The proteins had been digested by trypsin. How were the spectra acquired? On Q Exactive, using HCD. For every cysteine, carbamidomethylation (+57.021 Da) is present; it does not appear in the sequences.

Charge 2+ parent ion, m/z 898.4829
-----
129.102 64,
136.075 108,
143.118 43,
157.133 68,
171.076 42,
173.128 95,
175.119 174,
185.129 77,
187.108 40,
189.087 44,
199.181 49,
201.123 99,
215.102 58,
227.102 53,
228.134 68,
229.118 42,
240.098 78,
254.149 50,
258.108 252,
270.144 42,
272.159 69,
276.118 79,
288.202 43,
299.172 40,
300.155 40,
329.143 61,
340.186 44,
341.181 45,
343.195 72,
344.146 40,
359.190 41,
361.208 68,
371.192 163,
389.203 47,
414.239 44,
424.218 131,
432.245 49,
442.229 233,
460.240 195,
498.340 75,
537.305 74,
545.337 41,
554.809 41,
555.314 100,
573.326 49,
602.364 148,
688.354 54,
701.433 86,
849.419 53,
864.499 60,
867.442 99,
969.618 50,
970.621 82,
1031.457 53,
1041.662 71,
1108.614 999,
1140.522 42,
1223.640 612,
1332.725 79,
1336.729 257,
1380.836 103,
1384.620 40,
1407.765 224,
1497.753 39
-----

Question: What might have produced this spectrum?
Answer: {"TSSIAIDPFYVGSVALR": 0.99}

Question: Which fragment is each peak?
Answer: 136.075 = imm. Y, 157.133 = IA-CO internal, 171.076 = b2-H2O, 173.128 = SI-CO internal, 175.119 = y1, 185.129 = IA internal, 187.108 = SV internal, 189.087 = b2, 201.123 = SI internal, 229.118 = ID internal, 254.149 = SIA-H2O internal, 258.108 = b3-H2O, 272.159 = SIA internal, 276.118 = b3, 288.202 = y2, 300.155 = AID internal, 343.195 = VGSV internal, 359.190 = SSIA internal, 361.208 = a4, 371.192 = b4-H2O, 389.203 = b4, 432.245 = a5, 442.229 = b5-H2O, 460.240 = b5, 545.337 = y5, 554.809 = y10++, 555.314 = b6-H2O, 573.326 = b6, 602.364 = y6, 688.354 = b7, 701.433 = y7, 864.499 = y8, 1108.614 = y10, 1223.640 = y11, 1336.729 = y12, 1407.765 = y13

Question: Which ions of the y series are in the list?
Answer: y1, y2, y5, y6, y7, y8, y10, y11, y12 and y13.

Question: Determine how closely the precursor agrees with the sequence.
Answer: Compared with the calculated m/z (898.4831), the error amounts to -0.2 ppm.